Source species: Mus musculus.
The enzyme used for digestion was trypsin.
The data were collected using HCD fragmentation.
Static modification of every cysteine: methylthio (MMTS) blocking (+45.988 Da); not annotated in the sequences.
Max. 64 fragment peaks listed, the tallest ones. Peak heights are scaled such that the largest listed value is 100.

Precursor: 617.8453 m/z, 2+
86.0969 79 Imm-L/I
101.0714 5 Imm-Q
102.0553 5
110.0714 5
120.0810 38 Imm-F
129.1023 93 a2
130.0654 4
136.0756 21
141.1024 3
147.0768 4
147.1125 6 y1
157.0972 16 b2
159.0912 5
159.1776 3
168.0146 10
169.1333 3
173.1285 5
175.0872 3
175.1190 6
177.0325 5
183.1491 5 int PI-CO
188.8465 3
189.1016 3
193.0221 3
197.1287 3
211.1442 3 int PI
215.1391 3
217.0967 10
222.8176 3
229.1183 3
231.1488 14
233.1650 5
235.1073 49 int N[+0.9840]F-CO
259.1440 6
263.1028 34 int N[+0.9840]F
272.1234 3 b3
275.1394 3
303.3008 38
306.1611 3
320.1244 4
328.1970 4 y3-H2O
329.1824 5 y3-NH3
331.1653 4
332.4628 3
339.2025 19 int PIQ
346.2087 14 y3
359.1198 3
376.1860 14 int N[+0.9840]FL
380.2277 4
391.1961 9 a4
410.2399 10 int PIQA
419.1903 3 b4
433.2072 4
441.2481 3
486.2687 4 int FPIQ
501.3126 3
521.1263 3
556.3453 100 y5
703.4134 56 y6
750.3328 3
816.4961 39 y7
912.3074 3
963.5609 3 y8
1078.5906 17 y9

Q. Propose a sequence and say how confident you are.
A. GVN[+0.9840]FLFPIQAK, firm, 99%

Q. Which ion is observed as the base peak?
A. The m/z 556.3453 peak is y5, meaning the last 5 residues (PIQAK), charge 1+.

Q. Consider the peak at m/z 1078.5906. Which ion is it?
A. The signal at m/z 1078.5906 is annotated y9: the last 9 residues (NFLFPIQAK), charge 1+.

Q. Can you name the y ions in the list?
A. y1, y3, y5, y6, y7, y8 and y9.

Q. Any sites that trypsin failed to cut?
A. The peptide contains none.